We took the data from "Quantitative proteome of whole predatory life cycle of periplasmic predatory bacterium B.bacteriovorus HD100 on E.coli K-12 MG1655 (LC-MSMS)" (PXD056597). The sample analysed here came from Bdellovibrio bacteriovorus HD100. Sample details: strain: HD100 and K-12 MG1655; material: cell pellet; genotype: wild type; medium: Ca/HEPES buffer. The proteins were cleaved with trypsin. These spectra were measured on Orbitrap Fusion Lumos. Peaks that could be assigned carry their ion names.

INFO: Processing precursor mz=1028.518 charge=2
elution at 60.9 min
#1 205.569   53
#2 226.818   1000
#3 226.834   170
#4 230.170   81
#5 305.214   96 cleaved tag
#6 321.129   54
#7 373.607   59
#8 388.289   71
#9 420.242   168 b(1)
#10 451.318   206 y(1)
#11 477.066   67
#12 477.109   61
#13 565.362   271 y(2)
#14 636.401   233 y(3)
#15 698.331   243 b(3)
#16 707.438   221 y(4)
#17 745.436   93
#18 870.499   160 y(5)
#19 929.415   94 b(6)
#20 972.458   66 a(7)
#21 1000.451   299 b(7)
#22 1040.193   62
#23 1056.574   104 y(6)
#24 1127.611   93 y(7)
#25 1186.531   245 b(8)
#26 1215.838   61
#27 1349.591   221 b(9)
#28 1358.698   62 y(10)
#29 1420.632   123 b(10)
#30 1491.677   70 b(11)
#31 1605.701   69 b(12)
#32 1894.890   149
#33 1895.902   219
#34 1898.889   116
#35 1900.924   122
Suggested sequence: (tmtpro)-DYDSSGAWYAANK(tmtpro), very strong
Intensity explained: 56%
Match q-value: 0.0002
From protein: Adventurous gliding motility protein U (agmU, Q6MPL7)
Location: 424-436
Protein's organism: Bdellovibrio bacteriovorus